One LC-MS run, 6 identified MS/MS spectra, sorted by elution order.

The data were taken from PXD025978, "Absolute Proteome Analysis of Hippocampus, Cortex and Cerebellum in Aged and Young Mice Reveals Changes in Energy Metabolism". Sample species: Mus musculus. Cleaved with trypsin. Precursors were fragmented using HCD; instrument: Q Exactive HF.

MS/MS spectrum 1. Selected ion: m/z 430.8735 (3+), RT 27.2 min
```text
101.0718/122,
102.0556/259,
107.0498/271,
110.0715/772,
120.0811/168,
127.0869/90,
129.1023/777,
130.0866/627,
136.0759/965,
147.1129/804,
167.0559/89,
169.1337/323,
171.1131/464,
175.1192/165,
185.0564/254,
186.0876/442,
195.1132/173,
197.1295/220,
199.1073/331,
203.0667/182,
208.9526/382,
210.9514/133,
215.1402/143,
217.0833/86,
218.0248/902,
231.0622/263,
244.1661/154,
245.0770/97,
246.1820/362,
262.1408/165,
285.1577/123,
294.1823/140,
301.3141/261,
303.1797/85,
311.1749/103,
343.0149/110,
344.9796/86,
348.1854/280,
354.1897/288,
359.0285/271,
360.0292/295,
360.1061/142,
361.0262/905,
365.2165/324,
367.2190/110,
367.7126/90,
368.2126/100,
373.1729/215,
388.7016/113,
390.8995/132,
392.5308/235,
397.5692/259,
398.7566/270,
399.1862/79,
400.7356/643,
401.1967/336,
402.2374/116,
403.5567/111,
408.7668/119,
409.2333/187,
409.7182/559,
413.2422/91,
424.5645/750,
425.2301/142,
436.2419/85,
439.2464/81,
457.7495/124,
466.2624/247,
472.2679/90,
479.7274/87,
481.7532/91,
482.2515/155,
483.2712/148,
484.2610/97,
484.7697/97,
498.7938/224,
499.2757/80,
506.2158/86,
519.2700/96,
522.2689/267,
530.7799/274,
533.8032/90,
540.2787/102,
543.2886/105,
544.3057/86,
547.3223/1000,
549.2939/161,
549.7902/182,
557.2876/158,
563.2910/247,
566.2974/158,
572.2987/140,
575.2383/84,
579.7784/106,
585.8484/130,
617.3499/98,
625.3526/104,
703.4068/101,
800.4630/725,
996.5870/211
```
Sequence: DDEIPCRRMR - high
Assignments: 102.0556 is imm E; 175.1192 is y1; 203.0667 is a2; 231.0622 is b2; 311.1749 is y7^3; 354.1897 is y8^3; 360.1061 is b3; 392.5308 is y9^3; 409.7182 is y6^2; 457.7495 is y7-NH3^2; 466.2624 is y7^2; 522.2689 is y8-NH3^2; 530.7799 is y8^2; 579.7784 is y9-NH3^2

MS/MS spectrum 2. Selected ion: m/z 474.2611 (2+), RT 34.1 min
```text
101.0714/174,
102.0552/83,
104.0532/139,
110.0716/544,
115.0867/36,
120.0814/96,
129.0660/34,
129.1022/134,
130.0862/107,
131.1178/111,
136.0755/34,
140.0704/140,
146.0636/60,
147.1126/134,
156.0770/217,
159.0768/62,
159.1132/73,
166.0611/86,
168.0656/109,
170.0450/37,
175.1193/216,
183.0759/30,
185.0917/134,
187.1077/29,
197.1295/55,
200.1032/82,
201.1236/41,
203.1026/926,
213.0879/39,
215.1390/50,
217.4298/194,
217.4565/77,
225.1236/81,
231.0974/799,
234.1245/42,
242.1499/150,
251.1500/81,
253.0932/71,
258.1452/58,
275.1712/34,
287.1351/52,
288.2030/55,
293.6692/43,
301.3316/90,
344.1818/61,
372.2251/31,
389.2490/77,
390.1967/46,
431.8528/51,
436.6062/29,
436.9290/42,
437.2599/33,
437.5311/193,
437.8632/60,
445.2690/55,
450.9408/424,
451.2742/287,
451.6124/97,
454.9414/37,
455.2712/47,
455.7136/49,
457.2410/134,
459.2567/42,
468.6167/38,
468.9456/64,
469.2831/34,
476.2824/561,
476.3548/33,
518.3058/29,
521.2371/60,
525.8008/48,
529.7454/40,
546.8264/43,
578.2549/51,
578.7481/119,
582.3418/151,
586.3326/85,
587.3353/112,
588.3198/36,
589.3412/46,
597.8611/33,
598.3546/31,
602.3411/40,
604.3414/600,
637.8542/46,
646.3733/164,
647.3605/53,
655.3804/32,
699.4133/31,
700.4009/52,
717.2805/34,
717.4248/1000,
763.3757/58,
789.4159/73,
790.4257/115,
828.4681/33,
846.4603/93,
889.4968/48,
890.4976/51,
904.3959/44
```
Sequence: TELQSTLR - very high
Assignments: 101.0714 is imm Q; 102.0552 is imm E; 175.1193 is y1; 197.1295 is internal TL-H2O; 203.1026 is a2; 213.0879 is b2-H2O; 215.1390 is internal TL; 231.0974 is b2; 242.1499 is internal LQ; 288.2030 is y2; 293.6692 is y5-H2O^2; 344.1818 is b3; 372.2251 is y3-NH3; 389.2490 is y3; 459.2567 is y4-NH3; 476.2824 is y4; 586.3326 is y5-H2O; 604.3414 is y5; 699.4133 is y6-H2O; 700.4009 is y6-NH3; 717.4248 is y6; 846.4603 is y7

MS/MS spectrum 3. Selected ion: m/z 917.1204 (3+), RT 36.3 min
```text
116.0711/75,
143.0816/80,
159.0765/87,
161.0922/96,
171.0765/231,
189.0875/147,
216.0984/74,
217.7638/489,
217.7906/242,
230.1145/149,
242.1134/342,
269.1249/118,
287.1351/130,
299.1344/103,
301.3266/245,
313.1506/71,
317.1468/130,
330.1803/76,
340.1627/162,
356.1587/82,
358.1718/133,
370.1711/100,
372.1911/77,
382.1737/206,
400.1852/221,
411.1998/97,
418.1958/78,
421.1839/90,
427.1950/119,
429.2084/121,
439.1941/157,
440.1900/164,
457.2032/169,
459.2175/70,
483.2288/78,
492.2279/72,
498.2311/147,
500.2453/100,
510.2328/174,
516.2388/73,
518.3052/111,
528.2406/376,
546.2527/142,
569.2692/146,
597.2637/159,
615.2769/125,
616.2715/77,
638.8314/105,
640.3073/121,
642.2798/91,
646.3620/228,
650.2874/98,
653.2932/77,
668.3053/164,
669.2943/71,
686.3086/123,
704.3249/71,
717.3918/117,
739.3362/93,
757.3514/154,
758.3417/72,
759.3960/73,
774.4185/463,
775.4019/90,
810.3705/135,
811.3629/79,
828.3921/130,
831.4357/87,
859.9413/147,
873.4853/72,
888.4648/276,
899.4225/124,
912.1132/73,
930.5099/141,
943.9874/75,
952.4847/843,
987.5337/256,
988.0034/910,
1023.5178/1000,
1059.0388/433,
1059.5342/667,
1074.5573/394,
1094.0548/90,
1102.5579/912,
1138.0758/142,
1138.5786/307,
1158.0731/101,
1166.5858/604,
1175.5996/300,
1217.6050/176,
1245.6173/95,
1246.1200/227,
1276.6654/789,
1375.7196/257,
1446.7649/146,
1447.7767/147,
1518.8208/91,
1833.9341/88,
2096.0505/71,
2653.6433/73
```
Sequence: STAGTGASAAAAGGGGSAAVTTSGGVGAGAGTRGK - very high
Assignments: 143.0816 is internal AA; 159.0765 is internal GT; 161.0922 is a2; 171.0765 is b2-H2O; 189.0875 is b2; 216.0984 is internal GTG; 230.1145 is internal TAG; 242.1134 is b3-H2O; 287.1351 is internal AGTG; 299.1344 is b4-H2O; 317.1468 is b4; 400.1852 is b5-H2O; 418.1958 is b5; 457.2032 is b6-H2O; 518.3052 is y5; 528.2406 is b7-H2O; 546.2527 is b7; 615.2769 is b8-H2O; 638.8314 is y15^2; 646.3620 is y7; 686.3086 is b9-H2O; 704.3249 is b9; 717.3918 is y8; 757.3514 is b10-H2O; 759.3960 is y18^2; 774.4185 is y9; 828.3921 is b11-H2O; 831.4357 is y20^2; 859.9413 is y21^2; 873.4853 is y10; 888.4648 is y22^2; 899.4225 is b12-H2O; 930.5099 is y11; 952.4847 is y24^2; 987.5337 is y12; 988.0034 is y25^2; 1023.5178 is y26^2; 1059.0388 is y27^2; 1059.5342 is y27^2+i; 1074.5573 is y13; 1094.0548 is y28-NH3^2; 1102.5579 is y28^2; 1138.0758 is y29^2; 1138.5786 is y29^2+i; 1158.0731 is y30-NH3^2; 1166.5858 is y30^2; 1175.5996 is y14; 1245.6173 is y32^2; 1246.1200 is y32^2+i; 1276.6654 is y15; 1375.7196 is y16; 1446.7649 is y17; 1447.7767 is y17+i

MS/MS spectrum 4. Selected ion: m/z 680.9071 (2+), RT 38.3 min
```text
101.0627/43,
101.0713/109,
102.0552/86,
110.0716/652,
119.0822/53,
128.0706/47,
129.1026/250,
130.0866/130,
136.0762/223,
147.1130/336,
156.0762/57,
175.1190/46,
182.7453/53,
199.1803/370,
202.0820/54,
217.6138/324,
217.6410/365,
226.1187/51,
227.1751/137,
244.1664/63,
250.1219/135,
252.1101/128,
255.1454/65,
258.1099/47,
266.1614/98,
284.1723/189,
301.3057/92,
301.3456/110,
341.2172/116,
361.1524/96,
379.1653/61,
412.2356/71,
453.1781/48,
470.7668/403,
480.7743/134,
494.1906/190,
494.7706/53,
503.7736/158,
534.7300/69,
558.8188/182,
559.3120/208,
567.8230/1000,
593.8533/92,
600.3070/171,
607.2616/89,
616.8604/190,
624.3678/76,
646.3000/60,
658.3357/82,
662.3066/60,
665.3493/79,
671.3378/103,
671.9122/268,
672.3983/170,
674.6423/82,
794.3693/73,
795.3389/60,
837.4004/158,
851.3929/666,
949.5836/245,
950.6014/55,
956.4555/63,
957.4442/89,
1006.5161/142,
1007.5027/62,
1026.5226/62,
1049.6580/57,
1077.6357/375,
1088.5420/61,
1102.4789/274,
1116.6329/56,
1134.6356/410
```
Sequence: LLPQRVLEQHK - very high
Assignments: 101.0713 is imm Q; 102.0552 is imm E; 110.0716 is imm H; 129.1026 is y1-H2O; 130.0866 is y1-NH3; 147.1130 is y1; 199.1803 is a2; 226.1187 is internal PQ; 227.1751 is b2; 258.1099 is internal EQ; 266.1614 is y2-H2O; 284.1723 is y2; 412.2356 is y3; 558.8188 is y9-H2O^2; 559.3120 is y9-NH3^2; 567.8230 is y9^2; 624.3678 is y10^2; 672.3983 is prec-NH3^2; 949.5836 is b8; 1077.6357 is b9; 1116.6329 is y9-H2O; 1134.6356 is y9

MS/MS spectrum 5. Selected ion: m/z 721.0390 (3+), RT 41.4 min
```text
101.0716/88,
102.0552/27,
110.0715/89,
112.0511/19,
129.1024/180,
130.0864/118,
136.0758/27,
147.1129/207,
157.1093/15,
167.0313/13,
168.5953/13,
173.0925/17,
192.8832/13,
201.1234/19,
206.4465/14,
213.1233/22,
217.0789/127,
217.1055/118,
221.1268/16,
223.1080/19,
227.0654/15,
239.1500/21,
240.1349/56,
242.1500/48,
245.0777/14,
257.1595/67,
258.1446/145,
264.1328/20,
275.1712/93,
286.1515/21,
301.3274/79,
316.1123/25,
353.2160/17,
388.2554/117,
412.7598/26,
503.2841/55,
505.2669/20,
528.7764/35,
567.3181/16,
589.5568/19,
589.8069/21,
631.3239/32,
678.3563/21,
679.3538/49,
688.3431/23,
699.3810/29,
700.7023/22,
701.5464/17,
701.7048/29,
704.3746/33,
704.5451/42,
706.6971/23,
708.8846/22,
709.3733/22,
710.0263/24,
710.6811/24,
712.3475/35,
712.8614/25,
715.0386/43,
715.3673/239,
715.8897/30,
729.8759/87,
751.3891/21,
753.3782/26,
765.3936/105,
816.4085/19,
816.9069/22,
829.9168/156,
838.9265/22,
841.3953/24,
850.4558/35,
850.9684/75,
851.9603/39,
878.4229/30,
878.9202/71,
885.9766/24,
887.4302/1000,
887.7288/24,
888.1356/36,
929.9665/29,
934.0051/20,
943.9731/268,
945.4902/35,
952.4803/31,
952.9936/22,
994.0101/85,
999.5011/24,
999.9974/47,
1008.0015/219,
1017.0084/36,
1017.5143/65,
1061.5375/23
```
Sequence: RELAVVRQQCSSTAEDLQK - very high
Assignments: 101.0716 is imm Q; 102.0552 is imm E; 129.1024 is y1-H2O; 130.0864 is y1-NH3; 147.1129 is y1; 173.0925 is internal TA; 227.0654 is internal ED-H2O; 242.1500 is internal LQ; 245.0777 is internal ED; 257.1595 is y2-H2O; 258.1446 is y2-NH3; 275.1712 is y2; 286.1515 is b2; 316.1123 is internal AED; 388.2554 is y3; 412.7598 is b7^2; 503.2841 is y4; 679.3538 is b12^2; 715.0386 is prec-H2O^3; 715.3673 is prec-NH3^3; 729.8759 is b13^2; 765.3936 is b14^2; 829.9168 is b15^2; 878.4229 is b16-H2O^2; 878.9202 is b16-NH3^2; 887.4302 is b16^2; 929.9665 is y17-NH3^2; 943.9731 is b17^2; 1008.0015 is b18^2

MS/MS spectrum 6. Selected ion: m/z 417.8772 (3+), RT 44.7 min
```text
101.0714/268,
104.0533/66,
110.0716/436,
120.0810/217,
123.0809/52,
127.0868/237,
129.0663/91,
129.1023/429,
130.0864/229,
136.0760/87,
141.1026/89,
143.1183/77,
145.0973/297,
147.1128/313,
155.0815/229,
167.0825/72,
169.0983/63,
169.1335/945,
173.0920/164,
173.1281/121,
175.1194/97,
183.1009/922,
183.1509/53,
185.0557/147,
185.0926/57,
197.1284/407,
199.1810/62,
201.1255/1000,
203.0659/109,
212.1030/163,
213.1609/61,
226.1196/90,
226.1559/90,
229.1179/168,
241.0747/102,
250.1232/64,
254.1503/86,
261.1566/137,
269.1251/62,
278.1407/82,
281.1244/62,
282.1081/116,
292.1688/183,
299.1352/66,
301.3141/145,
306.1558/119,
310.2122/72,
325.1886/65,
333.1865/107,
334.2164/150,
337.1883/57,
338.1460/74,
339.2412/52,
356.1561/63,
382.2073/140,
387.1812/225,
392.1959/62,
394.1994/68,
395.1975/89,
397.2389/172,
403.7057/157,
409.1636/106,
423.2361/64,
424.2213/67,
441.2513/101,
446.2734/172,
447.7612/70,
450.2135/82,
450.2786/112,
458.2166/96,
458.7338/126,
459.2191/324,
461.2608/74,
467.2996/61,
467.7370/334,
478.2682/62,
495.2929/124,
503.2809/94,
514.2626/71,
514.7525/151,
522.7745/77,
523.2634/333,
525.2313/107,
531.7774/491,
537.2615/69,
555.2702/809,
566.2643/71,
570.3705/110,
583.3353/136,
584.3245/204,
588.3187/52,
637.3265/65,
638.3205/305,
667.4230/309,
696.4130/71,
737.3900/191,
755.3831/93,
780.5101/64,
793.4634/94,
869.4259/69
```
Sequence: DLGPNSIPAHCK - very high
Assignments: 110.0716 is imm H; 129.1023 is y1-H2O; 130.0864 is y1-NH3; 147.1128 is y1; 201.1255 is a2; 229.1179 is b2; 250.1232 is y2; 269.1251 is internal GPN; 278.1407 is y5^2; 281.1244 is internal PNS-H2O; 299.1352 is internal PNS; 306.1558 is internal PAH; 356.1561 is internal GPNS; 382.2073 is internal LGPN; 387.1812 is y3; 409.1636 is internal PAHC; 458.2166 is y4; 555.2702 is y5; 566.2643 is b6-H2O; 755.3831 is y7; 869.4259 is y8